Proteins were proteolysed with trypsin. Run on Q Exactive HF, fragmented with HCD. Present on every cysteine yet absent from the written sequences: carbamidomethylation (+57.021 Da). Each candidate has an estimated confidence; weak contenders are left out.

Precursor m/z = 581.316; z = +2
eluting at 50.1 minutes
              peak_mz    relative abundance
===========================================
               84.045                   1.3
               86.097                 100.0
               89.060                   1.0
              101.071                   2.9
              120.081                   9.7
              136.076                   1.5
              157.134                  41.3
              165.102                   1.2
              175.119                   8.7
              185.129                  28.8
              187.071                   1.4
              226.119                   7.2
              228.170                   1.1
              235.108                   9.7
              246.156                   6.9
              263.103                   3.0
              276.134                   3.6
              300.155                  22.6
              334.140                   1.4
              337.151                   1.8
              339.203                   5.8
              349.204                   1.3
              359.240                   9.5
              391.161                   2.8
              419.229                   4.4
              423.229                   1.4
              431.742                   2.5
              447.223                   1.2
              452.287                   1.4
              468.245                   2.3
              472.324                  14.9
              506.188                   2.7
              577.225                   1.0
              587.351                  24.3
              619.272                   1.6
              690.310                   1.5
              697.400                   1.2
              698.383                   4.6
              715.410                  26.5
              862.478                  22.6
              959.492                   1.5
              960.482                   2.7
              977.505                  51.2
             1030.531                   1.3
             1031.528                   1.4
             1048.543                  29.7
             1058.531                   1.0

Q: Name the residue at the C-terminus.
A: Arginine (R).

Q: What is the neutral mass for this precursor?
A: The expression (m/z − 1.00728) × 2 evaluates to 1160.617 Da.

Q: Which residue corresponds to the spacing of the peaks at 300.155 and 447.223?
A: Observed difference: 147.068. Matching residue: phenylalanine (F). Residue mass: 147.068.

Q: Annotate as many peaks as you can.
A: 175.119 y1 +R, 246.156 y2 +A, 359.240 y3 +L, 472.324 y4 +I, 587.351 y5 +D, 715.410 y6 +Q, 862.478 y7 +F, 431.742 y7++, 977.505 y8 +D, 1048.543 y9 +A, 185.129 b2 +IA, 300.155 b3 +D, 447.223 b4 +F, 690.310 b6 +QD, 697.400 y6-H2O, 698.383 y6-NH3, 349.204 y6-H2O++, 423.229 y7-NH3++, 959.492 y8-H2O, 960.482 y8-NH3, 1030.531 y9-H2O, 157.134 a2, 419.229 a4, 187.071 internal-AD, 235.108 internal-DF-CO, 263.103 internal-DF, 276.134 internal-FQ, 334.140 internal-ADF, 391.161 internal-DFQ, 506.188 internal-DFQD, 84.045 imm Q-NH3, 86.097 imm L/I, 101.071 imm Q, 120.081 imm F, 1031.528 y9-H2O isotope

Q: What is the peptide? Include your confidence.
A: IADFQDILAR (prob. 0.99)

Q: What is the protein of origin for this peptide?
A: DNA gyrase subunit A (gyrA, Q55738), residues 455 to 464.